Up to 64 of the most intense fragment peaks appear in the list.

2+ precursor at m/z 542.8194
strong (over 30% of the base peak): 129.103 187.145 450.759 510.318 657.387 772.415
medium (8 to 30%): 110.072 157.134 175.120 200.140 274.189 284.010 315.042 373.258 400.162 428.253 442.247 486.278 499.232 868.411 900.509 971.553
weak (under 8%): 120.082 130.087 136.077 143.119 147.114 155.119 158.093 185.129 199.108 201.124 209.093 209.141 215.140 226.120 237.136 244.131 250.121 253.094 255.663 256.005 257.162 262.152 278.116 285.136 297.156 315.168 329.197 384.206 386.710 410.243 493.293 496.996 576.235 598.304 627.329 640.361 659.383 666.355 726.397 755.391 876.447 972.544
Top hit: LAKDFHVVR [99%]
Mods: none
Precursor mass error: +4.9 ppm
Bonds covered: 8 of 8
Protein: Zinc finger and BTB domain-containing protein 39 (ZBTB39, O15060)
Residues: 460-468
Taxon: Homo sapiens
Measured neutral mass: 1083.624 Da
Residues whose order the peaks leave open: none
Peak annotations:
m/z 772.415: y6
m/z 657.387: y5
m/z 510.318: y4
m/z 450.759: y7++
m/z 900.509: y7
m/z 175.120: y1
m/z 486.278: y8++
m/z 373.258: y3
m/z 157.134: a2
m/z 274.189: y2
m/z 110.072: Imm-H
m/z 200.140: int AK
m/z 428.253: b4
m/z 442.247: y7-NH3++
m/z 971.553: y8
m/z 400.162: int DFH
m/z 499.232: int DFHV
m/z 285.136: int FH
m/z 386.710: y6++
m/z 384.206: int FHV
m/z 185.129: b2
m/z 755.391: y6-NH3
m/z 237.136: int HV
m/z 255.663: y4++
m/z 244.131: int KD
m/z 329.197: y5++
m/z 120.082: Imm-F
m/z 493.293: y4-NH3
m/z 410.243: b4-H2O
m/z 640.361: y5-NH3
m/z 315.168: int AKD
m/z 209.141: int HV-CO
m/z 257.162: y2-NH3
m/z 158.093: y1-NH3

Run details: The sample was obtained from Homo sapiens. Fragmentation method: HCD.